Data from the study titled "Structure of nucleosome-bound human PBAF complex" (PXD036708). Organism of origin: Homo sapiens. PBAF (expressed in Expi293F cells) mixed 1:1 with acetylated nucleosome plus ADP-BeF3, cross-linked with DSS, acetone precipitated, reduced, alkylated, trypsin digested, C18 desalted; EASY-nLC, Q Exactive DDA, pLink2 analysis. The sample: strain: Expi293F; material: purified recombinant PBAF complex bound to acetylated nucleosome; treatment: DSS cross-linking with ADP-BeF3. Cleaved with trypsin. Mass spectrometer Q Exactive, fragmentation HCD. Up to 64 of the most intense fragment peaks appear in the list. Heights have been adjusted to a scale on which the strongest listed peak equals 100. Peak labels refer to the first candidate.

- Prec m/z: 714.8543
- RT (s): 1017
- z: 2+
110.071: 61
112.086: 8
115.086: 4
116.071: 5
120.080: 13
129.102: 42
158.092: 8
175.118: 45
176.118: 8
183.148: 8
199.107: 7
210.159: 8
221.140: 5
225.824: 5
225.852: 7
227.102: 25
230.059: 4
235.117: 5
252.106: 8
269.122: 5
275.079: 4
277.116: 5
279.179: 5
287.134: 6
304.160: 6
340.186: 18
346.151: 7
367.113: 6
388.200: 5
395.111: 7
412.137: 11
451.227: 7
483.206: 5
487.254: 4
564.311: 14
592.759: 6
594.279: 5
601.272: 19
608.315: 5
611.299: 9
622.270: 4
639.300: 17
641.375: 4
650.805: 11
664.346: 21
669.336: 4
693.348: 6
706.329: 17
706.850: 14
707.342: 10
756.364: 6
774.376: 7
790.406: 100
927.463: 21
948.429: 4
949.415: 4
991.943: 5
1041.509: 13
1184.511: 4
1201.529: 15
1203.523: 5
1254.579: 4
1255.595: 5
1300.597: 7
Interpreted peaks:
175.118 → y1
304.160 → y2
451.227 → y3
564.311 → y4
693.348 → y5
790.406 → y6
927.463 → y7
1041.509 → y8
1201.529 → y9
601.272 → y9++
1300.597 → y10
650.805 → y10++
388.200 → b3
639.300 → b5
1254.579 → b10
158.092 → y1-NH3
287.134 → y2-NH3
1184.511 → y9-NH3
592.759 → y9-NH3++
210.159 → b2-H2O
622.270 → b5-NH3
199.107 → internal PE-CO
227.102 → internal PE
235.117 → internal HP
252.106 → internal NH
275.079 → internal C[+57.0215]N
277.116 → internal FE
340.186 → internal PEL
412.137 → internal C[+57.0215]NH
487.254 → internal PELF
110.071 → immonium H
112.086 → immonium R-NH3
120.080 → immonium F
Call: KVC[+57.0215]NHPELFER [99%]
Modifications: carbamidomethylation on C3
Intensity explained: 67%
Protein: Chromatin-remodeling ATPase INO80 (INO80, Q9ULG1)
Species: Homo sapiens
Measured neutral mass: 1427.694 Da
Residues whose order the peaks leave open: none